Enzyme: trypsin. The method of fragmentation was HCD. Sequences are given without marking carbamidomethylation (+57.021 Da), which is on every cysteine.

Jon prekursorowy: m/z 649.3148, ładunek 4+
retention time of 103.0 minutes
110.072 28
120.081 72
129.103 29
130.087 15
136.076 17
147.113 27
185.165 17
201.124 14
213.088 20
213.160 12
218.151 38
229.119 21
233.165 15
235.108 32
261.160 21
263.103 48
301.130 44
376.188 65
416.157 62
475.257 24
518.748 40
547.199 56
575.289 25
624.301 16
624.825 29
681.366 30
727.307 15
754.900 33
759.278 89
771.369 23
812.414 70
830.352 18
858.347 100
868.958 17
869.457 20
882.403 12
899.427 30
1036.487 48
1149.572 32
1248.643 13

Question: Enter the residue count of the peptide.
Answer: The peptide is 21 residues long.

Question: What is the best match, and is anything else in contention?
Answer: YHDMPDVIDFLVLHQFYNEAK
Chance of being right: 0.99

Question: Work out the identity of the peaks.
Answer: y1 at 147.113 | y2 at 218.151 | y5 at 624.301 | y6 at 771.369 | y7 at 899.427 | y8 at 1036.487 | y8^2 at 518.748 | y9 at 1149.572 | y9^2 at 575.289 | y10 at 1248.643 | y10^2 at 624.825 | y11^2 at 681.366 | y12^2 at 754.900 | y13^2 at 812.414 | y14^2 at 868.958 | b2 at 301.130 | b3 at 416.157 | b4 at 547.199 | b6 at 759.278 | b7 at 858.347 | y1-H2O at 129.103 | y1-NH3 at 130.087 | y2-NH3 at 201.124 | y7-NH3 at 882.403 | a7 at 830.352 | int VI-CO at 185.165 | int PD at 213.088 | int VI at 213.160 | int ID at 229.119 | int FL-CO at 233.165 | int DF-CO at 235.108 | int FL at 261.160 | int DF at 263.103 | int IDF at 376.188 | int VIDF at 475.257 | imm. H at 110.072 | imm. F at 120.081 | imm. Y at 136.076 | y14^2 13C at 869.457